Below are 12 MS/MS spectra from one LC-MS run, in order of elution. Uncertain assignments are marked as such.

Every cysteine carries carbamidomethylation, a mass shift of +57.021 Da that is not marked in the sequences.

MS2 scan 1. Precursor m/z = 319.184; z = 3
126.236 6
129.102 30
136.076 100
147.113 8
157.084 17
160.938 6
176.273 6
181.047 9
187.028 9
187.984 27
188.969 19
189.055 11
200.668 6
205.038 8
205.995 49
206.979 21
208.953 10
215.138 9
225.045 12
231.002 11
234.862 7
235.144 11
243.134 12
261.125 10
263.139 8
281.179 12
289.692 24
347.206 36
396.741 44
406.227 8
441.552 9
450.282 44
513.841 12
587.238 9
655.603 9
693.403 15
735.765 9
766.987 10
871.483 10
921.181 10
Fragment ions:
  147.11 y1
  450.28 y3
  289.69 y4²⁺
  693.40 y5
  347.21 y5²⁺
  396.74 y6²⁺
  263.14 b2
  129.10 y1-H2O
  281.18 y4-NH3²⁺
  235.14 a2
  136.08 Imm-Y
Leading candidate: YVDKFRK (confidence 90%)
Intensity explained: 49%; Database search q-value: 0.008

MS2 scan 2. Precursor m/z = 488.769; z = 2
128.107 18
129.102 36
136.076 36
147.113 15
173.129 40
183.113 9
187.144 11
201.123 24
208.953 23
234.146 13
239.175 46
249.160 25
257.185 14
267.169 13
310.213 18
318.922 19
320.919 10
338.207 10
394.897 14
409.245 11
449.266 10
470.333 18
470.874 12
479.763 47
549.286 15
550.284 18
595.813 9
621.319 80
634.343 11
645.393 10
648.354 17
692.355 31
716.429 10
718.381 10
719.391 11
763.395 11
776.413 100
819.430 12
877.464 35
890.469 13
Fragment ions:
  147.11 y1
  234.15 y2
  549.29 y5
  648.35 y6
  719.39 y7
  776.41 y8
  877.46 y9
  201.12 b2
  129.10 y1-H2O
  183.11 b2-H2O
  173.13 a2
  479.76 parent-H2O²⁺
Leading candidate: VTGAVSEVSK (confidence 99%)
Intensity explained: 41%; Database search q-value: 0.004

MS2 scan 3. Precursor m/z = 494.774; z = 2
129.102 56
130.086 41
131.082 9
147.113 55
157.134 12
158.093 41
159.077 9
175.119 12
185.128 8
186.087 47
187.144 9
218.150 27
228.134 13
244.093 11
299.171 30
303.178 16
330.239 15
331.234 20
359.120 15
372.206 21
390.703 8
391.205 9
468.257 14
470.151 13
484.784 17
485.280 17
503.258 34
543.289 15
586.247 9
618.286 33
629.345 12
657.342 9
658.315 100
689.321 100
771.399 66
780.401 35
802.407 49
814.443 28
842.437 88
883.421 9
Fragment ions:
  147.11 y1
  218.15 y2
  331.23 y3
  159.08 b2
  543.29 b5
  658.32 b6
  771.40 b7
  842.44 b8
  129.10 y1-H2O
  130.09 y1-NH3
  131.08 a2
  814.44 a8
Leading candidate: SAIRDDLAK (confidence 85%) / something else (confidence 15%)
Intensity explained: 45%; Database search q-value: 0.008

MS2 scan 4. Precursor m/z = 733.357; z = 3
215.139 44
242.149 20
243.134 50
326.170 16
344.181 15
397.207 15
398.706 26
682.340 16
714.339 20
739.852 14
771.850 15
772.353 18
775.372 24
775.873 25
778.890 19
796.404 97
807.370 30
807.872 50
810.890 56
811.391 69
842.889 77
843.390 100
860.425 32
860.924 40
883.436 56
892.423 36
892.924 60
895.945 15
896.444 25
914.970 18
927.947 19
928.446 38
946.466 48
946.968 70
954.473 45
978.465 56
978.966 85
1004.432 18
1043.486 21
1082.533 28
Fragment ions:
  714.34 y13²⁺
  771.85 y14²⁺
  807.37 y15²⁺
  842.89 y16²⁺
  892.42 y17²⁺
  927.95 y18²⁺
  978.47 y19²⁺
  243.13 b2
  344.18 b3
  682.34 y13-CH4SO²⁺
  739.85 y14-CH4SO²⁺
  775.37 y15-CH4SO²⁺
  810.89 y16-CH4SO²⁺
  860.43 y17-CH4SO²⁺
  895.95 y18-CH4SO²⁺
  946.47 y19-CH4SO²⁺
  326.17 b3-H2O
  397.21 b4-H2O
  215.14 a2
  242.15 int. AVA
  772.35 y14²⁺ iso1
  775.87 y15-CH4SO²⁺ iso1
  807.87 y15²⁺ iso1
  811.39 y16-CH4SO²⁺ iso1
  843.39 y16²⁺ iso1
  860.92 y17-CH4SO²⁺ iso1
  892.92 y17²⁺ iso1
  896.44 y18-CH4SO²⁺ iso1
  928.45 y18²⁺ iso1
  946.97 y19-CH4SO²⁺ iso1
  978.97 y19²⁺ iso1
Leading candidate: IETAVAADAVQSSAM(+15.99)M(+15.99)ARSTR (confidence 90%)
Intensity explained: 78%; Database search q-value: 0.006

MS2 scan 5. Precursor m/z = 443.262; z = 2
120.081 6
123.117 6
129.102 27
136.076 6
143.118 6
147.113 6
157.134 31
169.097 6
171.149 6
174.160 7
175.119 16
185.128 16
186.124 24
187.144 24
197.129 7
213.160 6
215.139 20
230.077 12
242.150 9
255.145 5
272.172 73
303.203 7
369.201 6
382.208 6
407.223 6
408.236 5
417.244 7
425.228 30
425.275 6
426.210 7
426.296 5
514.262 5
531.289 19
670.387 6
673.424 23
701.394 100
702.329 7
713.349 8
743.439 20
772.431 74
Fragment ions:
  175.12 y1
  417.24 y3
  531.29 y4
  701.39 y6
  772.43 y7
  185.13 b2
  242.15 b3
  514.26 y4-NH3
  157.13 a2
Leading candidate: IAGLNIER (confidence 95%)
Intensity explained: 42%; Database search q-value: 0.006

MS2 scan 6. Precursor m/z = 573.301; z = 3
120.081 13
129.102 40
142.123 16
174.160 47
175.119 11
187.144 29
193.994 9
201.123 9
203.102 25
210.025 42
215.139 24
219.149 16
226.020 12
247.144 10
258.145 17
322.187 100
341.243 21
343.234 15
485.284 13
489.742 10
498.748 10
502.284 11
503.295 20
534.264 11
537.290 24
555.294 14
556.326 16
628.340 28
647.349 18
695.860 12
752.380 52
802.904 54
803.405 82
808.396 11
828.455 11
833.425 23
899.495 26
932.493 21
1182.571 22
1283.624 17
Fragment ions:
  175.12 y1
  322.19 y2
  534.26 y4
  647.35 y5
  752.38 y12²⁺
  802.90 y13²⁺
  215.14 b2
  187.14 a2
  120.08 Imm-F
  803.41 y13²⁺ iso1
Leading candidate: ITNEQLRTDIPDFR (confidence 90%)
Intensity explained: 41%; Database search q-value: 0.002; Source protein: Large ribosomal subunit protein bL19 (rplS, Q88WJ1)

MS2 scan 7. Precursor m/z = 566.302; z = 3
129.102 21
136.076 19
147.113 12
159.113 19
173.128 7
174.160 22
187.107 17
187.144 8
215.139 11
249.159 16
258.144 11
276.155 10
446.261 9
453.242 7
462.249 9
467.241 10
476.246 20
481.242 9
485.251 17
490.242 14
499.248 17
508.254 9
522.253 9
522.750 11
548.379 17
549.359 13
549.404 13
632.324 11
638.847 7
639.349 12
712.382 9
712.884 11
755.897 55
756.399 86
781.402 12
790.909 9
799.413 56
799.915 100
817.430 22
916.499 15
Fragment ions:
  147.11 y1
  276.16 y2
  446.26 y4
  632.32 y6
  638.85 y11²⁺
  712.38 y12²⁺
  755.90 y13²⁺
  799.41 y14²⁺
  187.11 b2
  129.10 y1-H2O
  258.14 y2-H2O
  159.11 a2
  712.88 y12²⁺ iso1
  756.40 y13²⁺ iso1
  799.92 y14²⁺ iso1
Leading candidate: VSSFIRFEVGEGIEK (confidence 99%)
Intensity explained: 57%; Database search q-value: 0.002; Source protein: Elongation factor Ts (tsf, Q88VJ5)

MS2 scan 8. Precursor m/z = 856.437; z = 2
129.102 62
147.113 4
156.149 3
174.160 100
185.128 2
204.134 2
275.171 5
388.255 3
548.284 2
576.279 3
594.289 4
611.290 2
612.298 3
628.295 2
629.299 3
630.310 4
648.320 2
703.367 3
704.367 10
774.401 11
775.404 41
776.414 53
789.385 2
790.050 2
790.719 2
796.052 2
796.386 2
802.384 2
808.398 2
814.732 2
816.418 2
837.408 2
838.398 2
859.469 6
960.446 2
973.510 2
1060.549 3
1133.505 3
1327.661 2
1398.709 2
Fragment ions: none
Leading candidate: no reliable match

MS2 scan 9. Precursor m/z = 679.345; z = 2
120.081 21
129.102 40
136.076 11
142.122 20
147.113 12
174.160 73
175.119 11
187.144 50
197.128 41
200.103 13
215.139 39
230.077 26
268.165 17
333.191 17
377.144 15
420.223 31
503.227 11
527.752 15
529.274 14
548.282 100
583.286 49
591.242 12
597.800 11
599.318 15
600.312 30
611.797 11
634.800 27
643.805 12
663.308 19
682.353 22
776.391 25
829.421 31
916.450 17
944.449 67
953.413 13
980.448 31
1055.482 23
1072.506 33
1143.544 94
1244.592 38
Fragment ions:
  147.11 y1
  333.19 y2
  420.22 y3
  583.29 y4
  682.35 y5
  829.42 y6
  944.45 y7
  1072.51 y8
  1143.54 y9
  1244.59 y10
  215.14 b2
  129.10 y1-H2O
  1055.48 y8-NH3
  527.75 y8-H2O²⁺
  197.13 b2-H2O
  268.17 b3-H2O
  187.14 a2
  200.10 int. AQ
  120.08 Imm-F
  136.08 Imm-Y
Leading candidate: ITAQDFVYSWK (confidence 99%)
Intensity explained: 57%; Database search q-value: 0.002
Probable co-eluting peptide: NDFGM(+15.99)LDPFER, charge 2, m/z 678.80; its peaks: y1 175.12, b2 230.08, b3 377.14, y4 548.28, y5 663.31, y6 776.39, y8 980.45

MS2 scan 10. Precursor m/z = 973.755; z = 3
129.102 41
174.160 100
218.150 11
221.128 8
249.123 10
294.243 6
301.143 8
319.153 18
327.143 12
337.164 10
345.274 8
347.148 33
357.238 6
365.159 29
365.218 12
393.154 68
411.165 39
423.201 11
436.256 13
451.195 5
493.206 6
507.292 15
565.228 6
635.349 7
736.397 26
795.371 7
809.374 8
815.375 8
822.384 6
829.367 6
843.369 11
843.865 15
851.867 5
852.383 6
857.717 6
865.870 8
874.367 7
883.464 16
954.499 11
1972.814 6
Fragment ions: none
Leading candidate: no peptide assigned

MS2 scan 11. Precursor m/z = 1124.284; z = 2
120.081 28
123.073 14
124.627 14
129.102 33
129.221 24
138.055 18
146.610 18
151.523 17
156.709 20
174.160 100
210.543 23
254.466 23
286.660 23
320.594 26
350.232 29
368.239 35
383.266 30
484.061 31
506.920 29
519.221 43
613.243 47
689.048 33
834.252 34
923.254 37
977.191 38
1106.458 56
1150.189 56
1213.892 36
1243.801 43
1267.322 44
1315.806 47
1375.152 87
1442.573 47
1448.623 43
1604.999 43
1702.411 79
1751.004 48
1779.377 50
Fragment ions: none
Leading candidate: no reliable match

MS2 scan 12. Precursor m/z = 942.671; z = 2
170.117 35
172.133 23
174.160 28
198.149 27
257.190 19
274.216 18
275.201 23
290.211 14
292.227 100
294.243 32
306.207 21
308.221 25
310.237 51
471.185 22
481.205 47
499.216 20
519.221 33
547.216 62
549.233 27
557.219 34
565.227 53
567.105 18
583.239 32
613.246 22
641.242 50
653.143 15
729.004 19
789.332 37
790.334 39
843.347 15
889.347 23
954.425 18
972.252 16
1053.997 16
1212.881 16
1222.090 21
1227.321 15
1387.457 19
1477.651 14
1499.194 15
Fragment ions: none
Leading candidate: no confident match

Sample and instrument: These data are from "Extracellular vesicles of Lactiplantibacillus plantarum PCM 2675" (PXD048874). EVs from cells on MRS agar by differential centrifugation; 20 µg protein in SDS Tris buffer, sonicated, TCA precipitated, Trypsin/Lys-C digested; nanoLC (UltiMate 3000) with Q Exactive HF, data-dependent MS/MS. Sample conditions: organism: Lactiplantibacillus plantarum; strain: PCM 2675; material: extracellular vesicles; medium: MRS agar. The proteins underwent trypsin digestion. Recorded on Q Exactive HF.